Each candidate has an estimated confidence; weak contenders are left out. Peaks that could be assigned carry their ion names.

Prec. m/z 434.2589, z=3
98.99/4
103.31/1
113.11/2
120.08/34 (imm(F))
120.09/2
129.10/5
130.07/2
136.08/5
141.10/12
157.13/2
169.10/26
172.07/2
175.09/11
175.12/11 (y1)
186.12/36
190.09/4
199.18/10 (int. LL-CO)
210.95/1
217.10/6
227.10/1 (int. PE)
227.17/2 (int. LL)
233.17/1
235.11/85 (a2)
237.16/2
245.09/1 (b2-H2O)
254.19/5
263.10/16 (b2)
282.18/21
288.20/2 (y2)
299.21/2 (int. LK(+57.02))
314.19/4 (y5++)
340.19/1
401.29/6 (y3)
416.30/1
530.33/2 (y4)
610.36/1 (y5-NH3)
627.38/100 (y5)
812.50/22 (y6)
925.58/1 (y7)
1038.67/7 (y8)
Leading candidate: DFLLK(+57.02)PELLR, probability 90%
PTMs: carbamidomethylation on K5
Precursor mass error: -0.2 ppm
Matched intensity: 67%
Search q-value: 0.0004
Precursor neutral mass: 1299.755 Da
Order not fixed by the main ion series: D1-F2

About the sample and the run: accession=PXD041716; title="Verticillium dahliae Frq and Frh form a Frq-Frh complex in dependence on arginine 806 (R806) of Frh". The specimen is from Verticillium dahliae JR2. Sample conditions: strain: JR2; material: mycelium; medium: simulated xylem medium; time: 2 days; extract: GFP pull-down eluate. Proteolysis was carried out with trypsin. Acquisition instrument: Q Exactive HF. Multiply charged fragments may be listed at their singly charged m/z, since the data were charge-deconvoluted.